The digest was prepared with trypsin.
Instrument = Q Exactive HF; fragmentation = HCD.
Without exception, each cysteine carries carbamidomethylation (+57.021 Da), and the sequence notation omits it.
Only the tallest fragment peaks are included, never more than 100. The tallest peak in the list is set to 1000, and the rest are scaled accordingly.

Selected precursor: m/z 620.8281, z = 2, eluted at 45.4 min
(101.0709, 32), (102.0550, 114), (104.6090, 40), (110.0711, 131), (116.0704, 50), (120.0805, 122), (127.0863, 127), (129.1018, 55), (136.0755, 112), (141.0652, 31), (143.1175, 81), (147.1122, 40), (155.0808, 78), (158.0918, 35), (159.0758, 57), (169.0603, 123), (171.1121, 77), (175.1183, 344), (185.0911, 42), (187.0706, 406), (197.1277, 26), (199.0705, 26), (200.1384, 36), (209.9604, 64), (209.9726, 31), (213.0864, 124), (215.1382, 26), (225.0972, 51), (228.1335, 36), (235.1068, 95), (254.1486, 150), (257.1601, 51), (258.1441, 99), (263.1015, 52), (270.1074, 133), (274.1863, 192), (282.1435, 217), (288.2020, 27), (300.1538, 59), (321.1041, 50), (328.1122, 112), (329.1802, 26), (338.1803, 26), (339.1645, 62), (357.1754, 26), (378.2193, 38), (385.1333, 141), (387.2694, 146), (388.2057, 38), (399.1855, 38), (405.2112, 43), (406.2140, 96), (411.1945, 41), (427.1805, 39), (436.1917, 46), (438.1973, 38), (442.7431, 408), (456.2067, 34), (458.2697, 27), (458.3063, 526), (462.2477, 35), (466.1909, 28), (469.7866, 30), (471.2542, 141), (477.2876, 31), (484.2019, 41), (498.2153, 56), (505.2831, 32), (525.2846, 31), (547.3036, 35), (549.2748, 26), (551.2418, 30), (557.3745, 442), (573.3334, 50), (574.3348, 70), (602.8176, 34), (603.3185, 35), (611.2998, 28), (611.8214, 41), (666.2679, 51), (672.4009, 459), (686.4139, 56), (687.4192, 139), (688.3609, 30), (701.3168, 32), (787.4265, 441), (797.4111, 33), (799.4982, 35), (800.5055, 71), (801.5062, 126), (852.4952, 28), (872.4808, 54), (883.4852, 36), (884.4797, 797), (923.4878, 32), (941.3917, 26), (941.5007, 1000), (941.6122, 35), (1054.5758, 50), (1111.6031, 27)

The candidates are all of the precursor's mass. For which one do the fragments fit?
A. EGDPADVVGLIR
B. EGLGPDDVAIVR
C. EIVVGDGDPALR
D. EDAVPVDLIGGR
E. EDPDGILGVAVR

Answer: B
Matched b and y ion counts: 7 for A, 16 for B, 3 for C, 3 for D and 3 for E.

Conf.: 0.99
Assignments: 941.5007 = y9 | 884.4797 = y8 | 458.3063 = y4 | 672.4009 = y6 | 557.3745 = y5 | 787.4265 = y7 | 442.7431 = y8²⁺ | 187.0706 = b2 | 175.1183 = y1 | 282.1435 = b3-H2O | 274.1863 = y2 | 387.2694 = y3 | 471.2542 = y9²⁺ | 385.1333 = GPDD internal | 270.1074 = GPD internal | 127.0863 = GP-CO internal | 213.0864 = PD internal | 169.0603 = b2-H2O | 102.0550 = a1 | 328.1122 = PDD internal | 143.1175 = GL-CO internal | 155.0808 = GP internal | 171.1121 = GL internal | 339.1645 = b4-H2O | 300.1538 = b3 | 159.0758 = a2 | 498.2153 = PDDVA internal | 257.1601 = y2-NH3 | 666.2679 = b7-H2O | 1054.5758 = y10 | 185.0911 = PD-CO internal | 611.8214 = precursor-H2O²⁺ | 427.1805 = PDDV internal | 228.1335 = GLG internal | 462.2477 = y9-H2O²⁺ | 158.0918 = y1-NH3 | 547.3036 = y11-H2O²⁺ | 923.4878 = y9-H2O | 551.2418 = b6-H2O | 611.2998 = PDDVAI internal | 1111.6031 = y11 | 329.1802 = a4 | 357.1754 = b4